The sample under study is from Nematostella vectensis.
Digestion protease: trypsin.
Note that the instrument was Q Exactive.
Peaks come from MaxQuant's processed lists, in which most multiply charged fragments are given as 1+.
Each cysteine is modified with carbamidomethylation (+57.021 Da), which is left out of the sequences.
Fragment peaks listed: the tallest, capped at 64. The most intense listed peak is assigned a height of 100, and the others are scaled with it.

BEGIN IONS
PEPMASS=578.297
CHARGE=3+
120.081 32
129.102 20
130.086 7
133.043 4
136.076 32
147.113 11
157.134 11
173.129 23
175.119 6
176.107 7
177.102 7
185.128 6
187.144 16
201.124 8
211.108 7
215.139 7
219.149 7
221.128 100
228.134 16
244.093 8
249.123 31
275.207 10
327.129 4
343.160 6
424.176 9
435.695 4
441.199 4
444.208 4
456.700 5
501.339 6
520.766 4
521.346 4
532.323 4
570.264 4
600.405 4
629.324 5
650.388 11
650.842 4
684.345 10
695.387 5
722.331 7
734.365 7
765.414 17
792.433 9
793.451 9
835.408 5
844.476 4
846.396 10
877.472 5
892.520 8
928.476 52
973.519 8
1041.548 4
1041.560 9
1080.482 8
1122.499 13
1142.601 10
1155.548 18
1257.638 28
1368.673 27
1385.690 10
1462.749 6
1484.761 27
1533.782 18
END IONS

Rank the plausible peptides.
TFVQDTIYDEFVKK
Confidence: near certain, 99%

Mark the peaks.
147.113 -> y1 +K; 275.207 -> y2 +K; 521.346 -> y4 +FV; 650.388 -> y5 +E; 765.414 -> y6 +D; 928.476 -> y7 +Y; 1041.560 -> y8 +I; 1142.601 -> y9 +T; 1257.638 -> y10 +D; 629.324 -> y10++; 1385.690 -> y11 +Q; 1484.761 -> y12 +V; 249.123 -> b2 +TF; 129.102 -> y1-H2O; 130.086 -> y1-NH3; 1368.673 -> y11-NH3; 684.345 -> y11-H2O++; 734.365 -> y12-NH3++; 221.128 -> a2; 187.144 -> internal TI-CO; 215.139 -> internal TI; 228.134 -> internal VQ; 244.093 -> internal QD; 343.160 -> internal VQD; 444.208 -> internal VQDT; 120.081 -> imm(F); 136.076 -> imm(Y)